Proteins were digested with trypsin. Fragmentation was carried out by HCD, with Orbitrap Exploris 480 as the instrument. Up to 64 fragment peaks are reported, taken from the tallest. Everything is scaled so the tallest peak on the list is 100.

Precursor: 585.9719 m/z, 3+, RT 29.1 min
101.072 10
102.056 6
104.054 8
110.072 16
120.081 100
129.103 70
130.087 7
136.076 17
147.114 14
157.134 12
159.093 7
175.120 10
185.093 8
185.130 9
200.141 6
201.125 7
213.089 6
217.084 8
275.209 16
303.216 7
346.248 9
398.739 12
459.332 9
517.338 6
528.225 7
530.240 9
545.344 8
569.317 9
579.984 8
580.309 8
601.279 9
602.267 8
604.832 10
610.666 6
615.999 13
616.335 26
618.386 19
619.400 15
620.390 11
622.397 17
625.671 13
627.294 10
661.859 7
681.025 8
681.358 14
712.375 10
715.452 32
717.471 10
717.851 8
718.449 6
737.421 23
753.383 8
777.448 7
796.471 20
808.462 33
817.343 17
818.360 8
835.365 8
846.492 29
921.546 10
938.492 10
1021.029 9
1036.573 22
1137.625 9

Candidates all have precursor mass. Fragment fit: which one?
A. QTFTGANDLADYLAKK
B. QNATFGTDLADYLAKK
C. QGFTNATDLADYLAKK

The answer is C. Matched b and y ions stand at 10 for A, 12 for B and 15 for C.

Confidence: secure, 99%
Annotated peaks: y1 +K = 147.114, y2 +K = 275.209, y3 +A = 346.248, y4 +L = 459.332, y5 +Y = 622.397, y6 +D = 737.421, y7 +A = 808.462, y8 +L = 921.546, y9 +D = 1036.573, y10 +T = 1137.625, y10++ = 569.317, y11++ +A = 604.832, y12++ +N = 661.859, y13++ +T = 712.375, b8 = 835.365, y1-H2O = 129.103, y1-NH3 = 130.087, b5-H2O = 530.240, b6-H2O = 601.279, b6-NH3 = 602.267, a1 = 101.072, internal AK = 200.141, internal TD = 217.084, imm. F = 120.081, imm. Y = 136.076
Looks chimeric with: LAQKLNQIMGLIEKR/3 at m/z 585.69, with y1 = 175.120, b2 = 185.130, y2 = 303.216, y4 = 545.344, y6 = 715.452, b7 = 796.471, y7 = 846.492